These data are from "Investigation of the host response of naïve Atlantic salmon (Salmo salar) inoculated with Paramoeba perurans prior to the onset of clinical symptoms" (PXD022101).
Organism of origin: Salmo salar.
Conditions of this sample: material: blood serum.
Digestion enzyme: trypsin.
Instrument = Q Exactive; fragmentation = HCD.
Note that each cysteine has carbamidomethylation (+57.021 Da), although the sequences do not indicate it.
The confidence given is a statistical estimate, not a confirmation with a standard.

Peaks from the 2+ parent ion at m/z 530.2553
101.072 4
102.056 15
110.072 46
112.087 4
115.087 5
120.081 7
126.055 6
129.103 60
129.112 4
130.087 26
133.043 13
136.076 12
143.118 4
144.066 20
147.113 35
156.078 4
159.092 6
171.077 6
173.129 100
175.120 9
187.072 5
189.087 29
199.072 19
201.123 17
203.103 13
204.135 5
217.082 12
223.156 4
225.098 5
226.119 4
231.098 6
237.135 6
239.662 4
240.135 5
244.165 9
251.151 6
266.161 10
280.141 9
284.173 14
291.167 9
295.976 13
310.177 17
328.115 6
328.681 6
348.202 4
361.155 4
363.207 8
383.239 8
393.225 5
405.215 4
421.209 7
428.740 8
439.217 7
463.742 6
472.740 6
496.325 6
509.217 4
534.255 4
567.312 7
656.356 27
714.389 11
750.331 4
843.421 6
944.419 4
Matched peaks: 147.113 y_1 +K, 310.177 y_2 +Y, 439.217 y_3 +E, 567.312 y_4 +K, 714.389 y_5 +F, 843.421 y_6 +E, 472.740 y_7²⁺ +T, 217.082 b_2 +DT, 750.331 b_6, 129.103 y_1-H2O, 130.087 y_1-NH3, 421.209 y_3-H2O, 463.742 y_7-H2O²⁺, 199.072 b_2-H2O, 328.115 b_3-H2O, 189.087 a_2, 405.215 internal-EFK, 534.255 internal-EFKE, 102.056 Imm-E, 120.081 Imm-F, 136.076 Imm-Y
ID: DTEFKEYK
Match probability: 99%
Modified residues: none
Precursor mass error: +3.8 ppm
Intensity explained: 39%
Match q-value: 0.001
Protein match: Apolipoprotein A-I (APOA1, B5XBH3)